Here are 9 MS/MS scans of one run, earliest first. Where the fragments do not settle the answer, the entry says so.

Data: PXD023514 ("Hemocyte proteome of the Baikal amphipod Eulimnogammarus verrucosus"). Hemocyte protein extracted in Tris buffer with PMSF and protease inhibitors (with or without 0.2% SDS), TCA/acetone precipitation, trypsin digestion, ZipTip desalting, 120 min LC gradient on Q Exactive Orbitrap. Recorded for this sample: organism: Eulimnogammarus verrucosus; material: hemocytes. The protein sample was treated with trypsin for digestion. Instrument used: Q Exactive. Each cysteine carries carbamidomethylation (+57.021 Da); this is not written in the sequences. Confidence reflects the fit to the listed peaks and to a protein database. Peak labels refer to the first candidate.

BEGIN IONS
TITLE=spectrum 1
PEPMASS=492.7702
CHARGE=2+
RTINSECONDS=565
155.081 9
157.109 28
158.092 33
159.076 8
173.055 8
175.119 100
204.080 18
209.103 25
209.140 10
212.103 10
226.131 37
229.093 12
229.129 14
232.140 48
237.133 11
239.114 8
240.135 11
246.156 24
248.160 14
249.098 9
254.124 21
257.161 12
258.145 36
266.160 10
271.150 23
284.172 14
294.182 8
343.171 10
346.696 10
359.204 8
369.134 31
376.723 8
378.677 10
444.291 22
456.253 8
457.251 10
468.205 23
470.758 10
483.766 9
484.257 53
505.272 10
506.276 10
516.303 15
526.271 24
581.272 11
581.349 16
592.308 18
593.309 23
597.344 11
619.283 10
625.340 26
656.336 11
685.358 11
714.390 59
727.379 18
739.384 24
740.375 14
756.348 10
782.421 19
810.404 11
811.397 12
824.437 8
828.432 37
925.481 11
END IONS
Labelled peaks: {"y1": 175.12, "y2": 246.16, "y7": 714.39, "y8": 828.43, "b2": 271.15, "b5": 526.27, "b6": 625.34, "b7": 739.38, "y1-H2O": 157.11, "y1-NH3": 158.09, "y2-NH3": 229.13, "y3-NH3": 343.17, "b2-NH3": 254.12, "a6": 597.34, "p-H2O++": 483.77, "p-NH3++": 484.26, "int TGV-H2O": 240.14, "int TGV": 258.15}
Assignment: RNPTGVNAR (99%)
Matched intensity: 46%

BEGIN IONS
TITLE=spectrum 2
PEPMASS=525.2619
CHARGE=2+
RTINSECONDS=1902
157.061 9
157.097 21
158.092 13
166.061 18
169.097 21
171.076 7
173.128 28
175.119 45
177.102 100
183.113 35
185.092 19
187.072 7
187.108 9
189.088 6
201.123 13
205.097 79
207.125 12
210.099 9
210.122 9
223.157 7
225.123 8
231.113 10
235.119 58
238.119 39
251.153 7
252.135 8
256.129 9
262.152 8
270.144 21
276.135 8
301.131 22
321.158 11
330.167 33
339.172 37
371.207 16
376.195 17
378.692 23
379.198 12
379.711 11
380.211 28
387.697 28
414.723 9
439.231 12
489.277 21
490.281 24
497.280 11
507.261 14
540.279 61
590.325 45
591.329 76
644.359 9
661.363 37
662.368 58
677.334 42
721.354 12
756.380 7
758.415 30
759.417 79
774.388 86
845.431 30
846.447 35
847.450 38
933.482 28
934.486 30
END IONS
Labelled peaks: {"y1": 175.12, "y3": 439.23, "y4": 540.28, "y5": 677.33, "y5++": 339.17, "y6": 774.39, "y6++": 387.70, "y7": 845.43, "b2": 205.10, "b3": 276.14, "y1-NH3": 158.09, "y2-NH3": 321.16, "y5-H2O++": 330.17, "y6-H2O": 756.38, "y6-H2O++": 378.69, "a2": 177.10}
Assignment: GFAPHTTYR (99%)
Matched intensity: 37%

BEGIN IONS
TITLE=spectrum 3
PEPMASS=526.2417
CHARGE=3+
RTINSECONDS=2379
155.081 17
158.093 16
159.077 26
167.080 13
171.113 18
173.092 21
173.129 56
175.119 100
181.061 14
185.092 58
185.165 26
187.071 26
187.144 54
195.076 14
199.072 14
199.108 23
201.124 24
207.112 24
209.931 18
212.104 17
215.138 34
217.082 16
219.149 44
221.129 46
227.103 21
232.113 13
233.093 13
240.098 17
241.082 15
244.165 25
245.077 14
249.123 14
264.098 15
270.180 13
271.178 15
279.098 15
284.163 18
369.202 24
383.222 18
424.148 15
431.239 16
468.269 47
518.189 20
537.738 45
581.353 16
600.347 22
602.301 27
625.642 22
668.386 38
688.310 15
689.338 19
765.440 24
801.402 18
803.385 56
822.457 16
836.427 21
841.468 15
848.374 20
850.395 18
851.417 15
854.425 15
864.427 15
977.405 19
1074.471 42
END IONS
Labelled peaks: {"y3": 431.24, "y6": 848.37, "y7": 977.41, "y8": 1074.47, "y8++": 537.74, "b2": 187.07, "a2": 159.08}
Assignment: ADTLTPEECQHFK as its M+1 isotope (70%)

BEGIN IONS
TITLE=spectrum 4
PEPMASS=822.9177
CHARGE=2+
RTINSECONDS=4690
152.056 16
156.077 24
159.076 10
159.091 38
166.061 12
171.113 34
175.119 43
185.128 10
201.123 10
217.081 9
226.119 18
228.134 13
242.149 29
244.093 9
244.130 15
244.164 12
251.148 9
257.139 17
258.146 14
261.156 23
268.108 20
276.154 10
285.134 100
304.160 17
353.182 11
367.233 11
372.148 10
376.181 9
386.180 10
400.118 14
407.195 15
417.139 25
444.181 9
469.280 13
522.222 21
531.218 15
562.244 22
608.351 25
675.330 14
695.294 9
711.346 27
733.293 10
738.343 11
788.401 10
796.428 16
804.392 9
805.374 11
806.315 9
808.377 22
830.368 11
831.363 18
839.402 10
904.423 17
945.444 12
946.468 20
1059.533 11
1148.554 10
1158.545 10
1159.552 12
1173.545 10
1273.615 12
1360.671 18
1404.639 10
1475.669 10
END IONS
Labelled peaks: {"y2": 261.16, "y3": 376.18, "y5": 562.24, "y6": 675.33, "y7": 788.40, "y9": 946.47, "y13": 1360.67, "b2": 285.13, "b3": 386.18, "y2-NH3": 244.13, "b8-H2O": 839.40, "a2": 257.14}
Assignment: FHTEALSALLADDNK (99%)
Matched intensity: 25%

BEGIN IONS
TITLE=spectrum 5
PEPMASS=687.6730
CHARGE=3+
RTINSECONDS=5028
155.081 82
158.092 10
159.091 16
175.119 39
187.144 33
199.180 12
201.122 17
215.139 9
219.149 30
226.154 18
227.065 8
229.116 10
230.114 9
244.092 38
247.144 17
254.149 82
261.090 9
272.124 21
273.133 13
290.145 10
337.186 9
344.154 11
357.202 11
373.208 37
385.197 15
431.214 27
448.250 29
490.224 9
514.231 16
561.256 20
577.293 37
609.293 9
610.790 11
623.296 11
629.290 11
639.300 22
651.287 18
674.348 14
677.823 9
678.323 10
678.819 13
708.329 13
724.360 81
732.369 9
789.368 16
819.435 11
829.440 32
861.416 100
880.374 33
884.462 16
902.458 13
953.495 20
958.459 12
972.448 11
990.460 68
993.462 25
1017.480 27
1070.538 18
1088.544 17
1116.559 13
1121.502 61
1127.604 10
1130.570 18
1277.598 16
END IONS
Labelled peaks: {"y1": 175.12, "y4": 448.25, "y5": 577.29, "y6": 724.36, "y7": 861.42, "y7++": 431.21, "y8": 990.46, "y9": 1121.50, "y9++": 561.26, "y10++": 610.79, "y1-NH3": 158.09, "y8-H2O": 972.45}
Assignment: GKFNLPPSVMEHFETATR (90%)
Matched intensity: 34%

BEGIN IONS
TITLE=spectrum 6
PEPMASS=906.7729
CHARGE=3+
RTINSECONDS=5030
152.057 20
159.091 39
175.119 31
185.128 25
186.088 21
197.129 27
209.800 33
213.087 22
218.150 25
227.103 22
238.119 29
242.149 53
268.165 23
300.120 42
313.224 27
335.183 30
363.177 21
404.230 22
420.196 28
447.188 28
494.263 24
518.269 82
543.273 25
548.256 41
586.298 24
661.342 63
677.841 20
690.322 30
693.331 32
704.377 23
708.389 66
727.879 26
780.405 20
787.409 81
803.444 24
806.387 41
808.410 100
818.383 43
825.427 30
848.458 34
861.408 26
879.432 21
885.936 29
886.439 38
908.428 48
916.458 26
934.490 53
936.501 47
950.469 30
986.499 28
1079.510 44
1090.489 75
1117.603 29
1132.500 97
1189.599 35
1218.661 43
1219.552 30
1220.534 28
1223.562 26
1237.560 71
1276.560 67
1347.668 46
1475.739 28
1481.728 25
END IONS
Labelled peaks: {"y2": 218.15, "y3": 404.23, "y4": 518.27, "y6": 690.32, "y8": 818.38, "y11": 1090.49, "y12": 1237.56, "b4": 363.18, "b5": 420.20, "b6": 548.26, "b7": 661.34, "b8": 808.41, "b9": 936.50, "y12-H2O": 1219.55, "y12-NH3": 1220.53, "a4": 335.18, "int GAG": 186.09, "int PDS": 300.12, "int PDSF": 447.19, "W immonium": 159.09}
Assignment: AGPHGQLFKPDSFVFGQSGAGN[+0.9840]NWAK (90%); else AGPHGQLFKPDSFVFGQSGAGNN[+0.9840]WAK (5%)
The peaks do not settle the modification site.
Matched intensity: 36%

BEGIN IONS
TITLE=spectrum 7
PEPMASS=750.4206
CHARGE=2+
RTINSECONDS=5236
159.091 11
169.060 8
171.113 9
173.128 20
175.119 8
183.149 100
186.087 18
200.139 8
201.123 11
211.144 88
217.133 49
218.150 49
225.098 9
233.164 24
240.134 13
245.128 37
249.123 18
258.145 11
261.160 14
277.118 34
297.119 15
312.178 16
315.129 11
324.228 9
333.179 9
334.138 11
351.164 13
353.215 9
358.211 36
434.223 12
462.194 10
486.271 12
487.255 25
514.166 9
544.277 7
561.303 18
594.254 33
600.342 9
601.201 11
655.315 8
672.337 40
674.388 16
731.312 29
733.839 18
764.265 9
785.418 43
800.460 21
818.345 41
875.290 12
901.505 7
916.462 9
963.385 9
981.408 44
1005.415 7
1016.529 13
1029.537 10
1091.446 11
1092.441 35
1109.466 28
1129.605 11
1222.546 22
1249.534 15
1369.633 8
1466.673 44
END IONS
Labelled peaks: {"y3": 333.18, "y8": 800.46, "y9": 901.51, "y10": 1016.53, "y11": 1129.61, "b2": 171.11, "b3": 258.15, "b3-H2O": 240.13, "b4-H2O": 353.22}
Assignment: GISIIDTPGILSGEK (85%)
Matched intensity: 8%

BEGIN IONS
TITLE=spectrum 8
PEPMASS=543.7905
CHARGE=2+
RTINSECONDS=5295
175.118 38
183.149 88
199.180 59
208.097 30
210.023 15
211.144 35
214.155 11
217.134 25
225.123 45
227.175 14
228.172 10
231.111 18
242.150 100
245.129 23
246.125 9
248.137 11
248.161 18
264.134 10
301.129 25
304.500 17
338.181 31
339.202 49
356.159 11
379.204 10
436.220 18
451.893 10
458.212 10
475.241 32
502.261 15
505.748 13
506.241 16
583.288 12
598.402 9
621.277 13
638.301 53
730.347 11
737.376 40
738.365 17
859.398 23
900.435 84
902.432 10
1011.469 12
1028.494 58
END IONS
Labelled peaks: {"y2": 248.16, "y3": 379.20, "y4": 436.22, "y5": 583.29, "y7": 859.40, "b2": 227.18, "a2": 199.18}
Assignment: ILEFFGMTK as its M+1 isotope (90%)
Matched intensity: 13%

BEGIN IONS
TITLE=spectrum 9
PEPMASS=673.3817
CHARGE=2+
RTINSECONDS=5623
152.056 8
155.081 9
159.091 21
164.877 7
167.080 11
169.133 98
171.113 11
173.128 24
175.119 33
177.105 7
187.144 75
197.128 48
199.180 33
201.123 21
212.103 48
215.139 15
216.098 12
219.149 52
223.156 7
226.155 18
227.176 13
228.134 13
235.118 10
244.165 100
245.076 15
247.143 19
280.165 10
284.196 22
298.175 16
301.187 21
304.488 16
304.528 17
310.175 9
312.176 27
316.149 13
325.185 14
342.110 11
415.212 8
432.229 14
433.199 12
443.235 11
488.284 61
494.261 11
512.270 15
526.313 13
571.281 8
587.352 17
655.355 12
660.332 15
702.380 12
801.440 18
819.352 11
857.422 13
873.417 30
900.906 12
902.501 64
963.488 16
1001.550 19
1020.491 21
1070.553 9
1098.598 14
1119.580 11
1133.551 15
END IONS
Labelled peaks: {"y2": 244.17, "y4": 488.28, "y5": 587.35, "y6": 702.38, "y7": 801.44, "y8": 902.50, "y9": 1001.55, "y10": 1098.60, "b2": 247.14, "y2-H2O": 226.16, "y8-NH3++": 443.24, "b5-H2O": 526.31, "a2": 219.15, "int PVT-H2O": 280.17, "int PVT": 298.18, "int TVD": 316.15, "int PVTVD": 512.27}
Assignment: VFPVTVDVPFPK as its M+1 isotope (99%)
Matched intensity: 35%